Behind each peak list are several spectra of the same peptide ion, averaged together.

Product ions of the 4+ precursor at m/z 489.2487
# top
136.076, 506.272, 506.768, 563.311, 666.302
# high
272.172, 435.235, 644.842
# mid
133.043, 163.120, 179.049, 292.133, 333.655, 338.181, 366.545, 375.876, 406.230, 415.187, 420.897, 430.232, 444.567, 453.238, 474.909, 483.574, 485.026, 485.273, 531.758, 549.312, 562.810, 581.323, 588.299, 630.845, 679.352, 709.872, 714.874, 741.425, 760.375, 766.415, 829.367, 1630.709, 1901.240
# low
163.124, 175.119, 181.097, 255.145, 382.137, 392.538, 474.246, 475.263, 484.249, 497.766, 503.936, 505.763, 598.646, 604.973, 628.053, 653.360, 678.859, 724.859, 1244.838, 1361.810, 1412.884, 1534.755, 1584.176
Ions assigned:
- y1, 175.119
- y2, 272.172
- y3, 435.235
- y4, 506.272
- y5, 666.302
- y5²⁺, 333.655
- y6, 829.367
- y6²⁺, 415.187
- b6²⁺, 506.768
- b6³⁺, 338.181
- b7²⁺, 563.311
- b7³⁺, 375.876
- b8²⁺, 644.842
- b8³⁺, 430.232
- b9²⁺, 724.859
- b9³⁺, 483.574
- b10²⁺, 760.375
- y2-NH3, 255.145
- b6-H2O²⁺, 497.766
- DHE internal, 382.137
- C(cam) immonium, 133.043
- Y immonium, 136.076
Rank 1: [iTRAQ4plex]-K[iTRAQ4plex]VDHEDIYC[Carbamidomethyl]AYPR [99%]
Mods: an iTRAQ 4-plex tag on the N-terminus, an iTRAQ 4-plex tag on K1 and carbamidomethylation on C9
Molecular formula: C81[13C]6H132N22[15N]2O25S
Monoisotopic mass: 1952.9658 Da
Bond coverage: 7 of 12

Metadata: The sample was obtained from Plasmodium falciparum. Method used for fragmentation: HCD.